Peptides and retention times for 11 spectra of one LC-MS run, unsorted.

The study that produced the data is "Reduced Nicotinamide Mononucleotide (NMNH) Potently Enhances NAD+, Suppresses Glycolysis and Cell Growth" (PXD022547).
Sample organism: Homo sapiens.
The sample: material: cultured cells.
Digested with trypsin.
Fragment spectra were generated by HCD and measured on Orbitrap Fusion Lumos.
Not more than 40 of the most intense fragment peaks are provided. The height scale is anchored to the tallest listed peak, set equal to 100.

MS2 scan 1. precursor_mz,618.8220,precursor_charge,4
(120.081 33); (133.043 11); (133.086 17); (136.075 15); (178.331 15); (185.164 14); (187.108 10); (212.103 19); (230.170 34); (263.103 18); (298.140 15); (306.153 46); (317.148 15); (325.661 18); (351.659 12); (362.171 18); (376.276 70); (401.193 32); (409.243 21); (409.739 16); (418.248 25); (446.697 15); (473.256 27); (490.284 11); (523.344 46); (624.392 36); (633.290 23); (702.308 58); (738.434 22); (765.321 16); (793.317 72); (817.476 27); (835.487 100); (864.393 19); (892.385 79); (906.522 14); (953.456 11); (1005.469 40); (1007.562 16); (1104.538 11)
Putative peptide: [TMT6plex]-GADC[Carbamidomethyl]C[Carbamidomethyl]VLVFDVTAPNTFK[TMT6plex]
Confidence: 99%
Peak identities: imm. F 120.081, imm. C(cam) 133.043, int(PN) 212.103, tag ion 230.170, int(FD) 263.103, int(VFD) 362.171, y(1) 376.276, y(5)-H2O²⁺ 409.243, y(5)²⁺ 418.248, b(3) 473.256, y(2) 523.344, y(3) 624.392, b(4) 633.290, y(4) 738.434, a(5) 765.321, b(5) 793.317, y(5)-H2O 817.476, y(5) 835.487, a(6) 864.393, b(6) 892.385, y(6) 906.522, b(7) 1005.469, b(8) 1104.538
Elution time: 86.9 minutes

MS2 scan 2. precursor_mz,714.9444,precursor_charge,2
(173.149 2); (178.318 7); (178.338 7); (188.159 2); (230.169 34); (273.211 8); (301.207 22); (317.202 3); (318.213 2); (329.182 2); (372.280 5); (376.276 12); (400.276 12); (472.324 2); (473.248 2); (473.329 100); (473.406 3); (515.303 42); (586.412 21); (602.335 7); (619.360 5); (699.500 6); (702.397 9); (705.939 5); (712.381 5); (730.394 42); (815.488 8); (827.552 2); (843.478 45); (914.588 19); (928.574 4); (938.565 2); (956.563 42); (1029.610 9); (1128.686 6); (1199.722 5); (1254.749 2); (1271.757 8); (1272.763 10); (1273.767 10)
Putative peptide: [TMT6plex]-AVDSQILPK[TMT6plex]
Confidence: 99%
Peak identities: tag ion 230.169, a(1) 273.211, b(1) 301.207, int(SQI) 329.182, a(2) 372.280, y(1) 376.276, b(2) 400.276, y(2) 473.329, b(3) 515.303, y(3) 586.412, b(4) 602.335, y(4) 699.500, a(5) 702.397, parent-H2O²⁺ 705.939, b(5)-H2O 712.381, b(5) 730.394, a(6) 815.488, y(5) 827.552, b(6) 843.478, y(6) 914.588, b(7) 956.563, y(7) 1029.610, y(8) 1128.686
Elution time: 51.1 minutes

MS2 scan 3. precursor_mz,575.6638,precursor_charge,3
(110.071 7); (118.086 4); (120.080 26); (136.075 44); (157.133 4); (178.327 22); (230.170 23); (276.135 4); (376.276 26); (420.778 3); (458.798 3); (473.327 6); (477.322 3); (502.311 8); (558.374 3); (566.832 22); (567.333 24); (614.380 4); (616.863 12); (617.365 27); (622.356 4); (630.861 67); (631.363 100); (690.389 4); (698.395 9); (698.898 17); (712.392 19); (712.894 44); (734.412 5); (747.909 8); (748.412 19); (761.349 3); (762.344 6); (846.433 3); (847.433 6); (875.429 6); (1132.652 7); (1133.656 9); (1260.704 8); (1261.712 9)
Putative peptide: [TMT6plex]-IRDLLYEQYAIV
Confidence: 99%
Peak identities: y(1) 118.086, imm. Y 136.075, tag ion 230.170, b(5)²⁺ 420.778, b(6)²⁺ 502.311, b(7)²⁺ 566.832, b(7)²⁺+i 567.333, b(3) 614.380, b(8)²⁺ 630.861, b(8)²⁺+i 631.363, b(9)²⁺ 712.392, b(10)²⁺ 747.909, b(7) 1132.652, b(7)+i 1133.656, b(8) 1260.704, b(8)+i 1261.712
Elution time: 86.2 minutes

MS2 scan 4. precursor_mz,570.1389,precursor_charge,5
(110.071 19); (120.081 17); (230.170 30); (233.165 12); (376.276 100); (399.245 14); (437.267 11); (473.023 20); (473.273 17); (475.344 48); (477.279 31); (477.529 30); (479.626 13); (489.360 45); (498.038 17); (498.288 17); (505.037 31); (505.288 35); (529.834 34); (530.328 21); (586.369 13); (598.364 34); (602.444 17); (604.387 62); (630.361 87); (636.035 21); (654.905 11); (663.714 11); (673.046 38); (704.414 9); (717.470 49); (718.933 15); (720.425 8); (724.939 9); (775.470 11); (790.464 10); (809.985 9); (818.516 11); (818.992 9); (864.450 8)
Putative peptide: [TMT6plex]-QK[TMT6plex]TLEHLQLSHDQLLEVK[TMT6plex]
Confidence: 99%
Peak identities: imm. H 110.071, tag ion 230.170, y(1) 376.276, b(6)³⁺ 399.245, y(2) 475.344, b(8)³⁺ 479.626, b(5)²⁺ 529.834, b(6)²⁺ 598.364, y(3) 604.387, b(12)³⁺ 630.361, b(7)²⁺ 654.905, b(13)³⁺ 673.046, y(4) 717.470, b(8)²⁺ 718.933, b(9)²⁺ 775.470, b(10)-H2O²⁺ 809.985, b(10)²⁺ 818.992
Elution time: 53.6 minutes

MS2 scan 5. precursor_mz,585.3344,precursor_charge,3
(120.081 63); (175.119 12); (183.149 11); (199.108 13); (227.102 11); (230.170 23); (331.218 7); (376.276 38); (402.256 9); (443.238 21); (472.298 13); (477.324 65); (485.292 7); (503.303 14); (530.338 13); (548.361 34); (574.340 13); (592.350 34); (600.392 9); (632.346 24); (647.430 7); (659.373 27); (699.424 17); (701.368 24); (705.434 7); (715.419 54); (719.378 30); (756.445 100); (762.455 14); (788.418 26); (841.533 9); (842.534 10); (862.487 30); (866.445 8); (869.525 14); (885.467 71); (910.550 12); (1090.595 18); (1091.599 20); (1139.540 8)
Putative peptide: [TMT6plex]-LENLGIPEEELLR
Confidence: 99%
Peak identities: y(1) 175.119, tag ion 230.170, y(7)²⁺ 443.238, b(2) 472.298, y(5) 659.373, b(4) 699.424, b(5) 756.445, y(6) 788.418, a(6) 841.533, b(6) 869.525, y(7) 885.467
Elution time: 82.3 minutes

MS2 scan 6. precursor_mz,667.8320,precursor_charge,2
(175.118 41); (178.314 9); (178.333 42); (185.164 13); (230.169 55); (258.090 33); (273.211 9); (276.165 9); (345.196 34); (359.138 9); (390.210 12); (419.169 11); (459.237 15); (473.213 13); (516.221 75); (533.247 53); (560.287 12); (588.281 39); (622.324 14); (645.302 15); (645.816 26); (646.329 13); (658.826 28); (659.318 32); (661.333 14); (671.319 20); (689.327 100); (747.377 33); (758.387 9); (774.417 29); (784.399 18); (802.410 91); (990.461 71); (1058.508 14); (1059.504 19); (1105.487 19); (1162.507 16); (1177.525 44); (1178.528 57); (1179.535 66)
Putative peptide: [TMT6plex]-DNETIPC[Carbamidomethyl]TR
Confidence: 99%
Peak identities: y(1) 175.118, tag ion 230.169, int(PC[Carbamidomethyl]) 258.090, y(2) 276.165, b(1) 345.196, int(PC[Carbamidomethyl]T) 359.138, y(3)-NH3 419.169, b(2) 459.237, y(4)-NH3 516.221, y(4) 533.247, a(3) 560.287, b(3) 588.281, y(5) 646.329, parent-H2O²⁺ 658.826, parent-NH3²⁺ 659.318, a(4) 661.333, b(4)-H2O 671.319, b(4) 689.327, y(6) 747.377, a(5) 774.417, b(5)-H2O 784.399, b(5) 802.410, y(8) 990.461
Elution time: 27.7 minutes

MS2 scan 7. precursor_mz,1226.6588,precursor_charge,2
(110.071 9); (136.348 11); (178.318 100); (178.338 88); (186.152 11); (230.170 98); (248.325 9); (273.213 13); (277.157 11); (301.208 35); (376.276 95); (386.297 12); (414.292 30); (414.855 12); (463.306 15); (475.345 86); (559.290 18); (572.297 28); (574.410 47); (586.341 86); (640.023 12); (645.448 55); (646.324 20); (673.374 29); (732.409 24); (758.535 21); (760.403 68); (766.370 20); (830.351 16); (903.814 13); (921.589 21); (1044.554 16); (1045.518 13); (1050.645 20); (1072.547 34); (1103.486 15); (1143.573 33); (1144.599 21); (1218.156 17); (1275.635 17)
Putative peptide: [TMT6plex]-ALGDSSPSQAMQEYIAVVK[TMT6plex]
Confidence: 99%
Peak identities: tag ion 230.170, a(1) 273.213, int(YI) 277.157, b(1) 301.208, y(1) 376.276, a(2) 386.297, b(2) 414.292, y(2) 475.345, y(3) 574.410, b(4) 586.341, y(4) 645.448, b(5) 673.374, a(6) 732.409, y(5) 758.535, b(6) 760.403, y(6) 921.589, a(9) 1044.554, y(7) 1050.645, b(9) 1072.547, parent-NH3²⁺ 1218.156
Elution time: 84.3 minutes

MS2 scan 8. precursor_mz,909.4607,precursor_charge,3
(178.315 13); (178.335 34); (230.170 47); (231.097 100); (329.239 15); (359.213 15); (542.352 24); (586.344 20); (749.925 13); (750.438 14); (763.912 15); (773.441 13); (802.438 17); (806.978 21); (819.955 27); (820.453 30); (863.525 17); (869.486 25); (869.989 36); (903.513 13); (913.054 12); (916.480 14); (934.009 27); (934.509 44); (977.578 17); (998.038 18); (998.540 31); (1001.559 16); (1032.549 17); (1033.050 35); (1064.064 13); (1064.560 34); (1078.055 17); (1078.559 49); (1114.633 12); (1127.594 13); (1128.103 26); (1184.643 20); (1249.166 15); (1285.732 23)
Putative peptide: [TMT6plex]-VAAAMENPNLREIVEQC[Carbamidomethyl]VLEPD
Confidence: 99%
Peak identities: tag ion 230.170, y(2) 231.097, b(1) 329.239, b(4) 542.352, b(6) 802.438, b(13)²⁺ 819.955, b(13)²⁺+i 820.453, b(14)²⁺ 869.486, b(14)²⁺+i 869.989, b(7) 916.480, b(15)²⁺ 934.009, b(15)²⁺+i 934.509, b(16)²⁺ 998.038, b(16)²⁺+i 998.540, b(17)²⁺ 1078.055, b(9) 1127.594
Elution time: 90.2 minutes

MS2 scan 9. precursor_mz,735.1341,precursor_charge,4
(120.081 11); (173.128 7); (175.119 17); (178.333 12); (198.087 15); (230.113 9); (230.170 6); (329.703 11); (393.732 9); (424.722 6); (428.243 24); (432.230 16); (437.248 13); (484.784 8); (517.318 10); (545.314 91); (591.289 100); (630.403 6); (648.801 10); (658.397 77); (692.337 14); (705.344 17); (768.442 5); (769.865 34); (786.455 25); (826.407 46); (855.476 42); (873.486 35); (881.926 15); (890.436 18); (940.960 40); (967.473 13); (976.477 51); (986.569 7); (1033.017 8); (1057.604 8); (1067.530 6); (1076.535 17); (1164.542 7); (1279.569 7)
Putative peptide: [TMT6plex]-DSLIQSLATQLELDGFERGPFSER
Confidence: 99%
Peak identities: imm. F 120.081, y(1) 175.119, int(TQ) 230.113, tag ion 230.170, y(7)²⁺ 424.722, b(2) 432.230, a(3) 517.318, b(3) 545.314, y(10)²⁺ 591.289, a(4) 630.403, y(11)²⁺ 648.801, b(4) 658.397, y(6) 692.337, y(12)²⁺ 705.344, b(5)-H2O 768.442, y(13)²⁺ 769.865, b(5) 786.455, y(14)²⁺ 826.407, b(6)-H2O 855.476, b(6) 873.486, y(15)-NH3²⁺ 881.926, y(15)²⁺ 890.436, y(16)²⁺ 940.960, y(17)-H2O²⁺ 967.473, y(17)²⁺ 976.477, b(7) 986.569, y(18)²⁺ 1033.017, b(8) 1057.604, y(19)-H2O²⁺ 1067.530, y(19)²⁺ 1076.535, y(10)-NH3 1164.542, y(11)-NH3 1279.569
Elution time: 104.1 minutes

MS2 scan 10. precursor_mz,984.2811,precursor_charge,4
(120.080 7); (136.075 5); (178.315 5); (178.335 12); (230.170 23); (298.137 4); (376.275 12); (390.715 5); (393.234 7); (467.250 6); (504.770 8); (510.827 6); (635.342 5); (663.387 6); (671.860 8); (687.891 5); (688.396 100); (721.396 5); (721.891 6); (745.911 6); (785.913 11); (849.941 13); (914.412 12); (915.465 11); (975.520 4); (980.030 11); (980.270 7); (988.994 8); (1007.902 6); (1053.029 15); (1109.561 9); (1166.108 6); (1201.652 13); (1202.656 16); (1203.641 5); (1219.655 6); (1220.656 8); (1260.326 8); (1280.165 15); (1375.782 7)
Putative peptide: [TMT6plex]-YMSSTDAK[TMT6plex]VEQMFQILLDPEEK[TMT6plex]GTEK[TMT6plex]
Confidence: 99%
Peak identities: imm. F 120.080, imm. Y 136.075, tag ion 230.170, y(1) 376.275, b(1) 393.234, y(5)²⁺ 510.827, y(4) 663.387, b(8)²⁺ 671.860, y(8)²⁺ 688.396, b(9)²⁺ 721.396, b(9)²⁺+i 721.891, y(9)²⁺ 745.911, b(10)²⁺ 785.913, b(11)²⁺ 849.941, b(6) 914.412, b(12)²⁺ 915.465, parent-NH3⁴⁺ 980.030, b(13)²⁺ 988.994, b(14)²⁺ 1053.029, b(15)²⁺ 1109.561, b(16)²⁺ 1166.108, b(18)²⁺ 1280.165, y(8) 1375.782
Elution time: 100.8 minutes

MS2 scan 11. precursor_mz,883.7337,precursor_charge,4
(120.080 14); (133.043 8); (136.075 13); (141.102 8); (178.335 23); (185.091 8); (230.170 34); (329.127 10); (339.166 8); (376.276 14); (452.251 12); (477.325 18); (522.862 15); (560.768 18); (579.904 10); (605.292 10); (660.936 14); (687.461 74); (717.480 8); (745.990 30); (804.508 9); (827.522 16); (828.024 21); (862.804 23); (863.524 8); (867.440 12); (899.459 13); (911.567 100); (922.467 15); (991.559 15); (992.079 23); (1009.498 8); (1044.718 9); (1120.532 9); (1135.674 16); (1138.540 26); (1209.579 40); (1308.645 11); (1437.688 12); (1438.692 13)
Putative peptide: [Acetyl]-AAATIVHDTSEAVELC[Carbamidomethyl]PAYGLYLK[TMT6plex]PITK[TMT6plex]
Confidence: 99%
Peak identities: imm. C(cam) 133.043, imm. Y 136.075, b(2) 185.091, tag ion 230.170, int(C[Carbamidomethyl]PA) 329.127, b(4)-H2O 339.166, y(1) 376.276, b(5)-H2O 452.251, y(2) 477.325, y(5)²⁺ 522.862, b(11)-H2O²⁺ 560.768, b(12)²⁺ 605.292, y(7)²⁺ 660.936, y(4) 687.461, y(8)²⁺ 717.480, y(9)²⁺ 745.990, y(10)²⁺ 827.522, y(10)²⁺+i 828.024, y(12)²⁺ 911.567, b(9) 922.467, b(10) 1009.498, y(5) 1044.718, b(11)-H2O 1120.532, b(11) 1138.540, b(12) 1209.579, b(13) 1308.645, b(14) 1437.688, b(14)+i 1438.692
Elution time: 97.4 minutes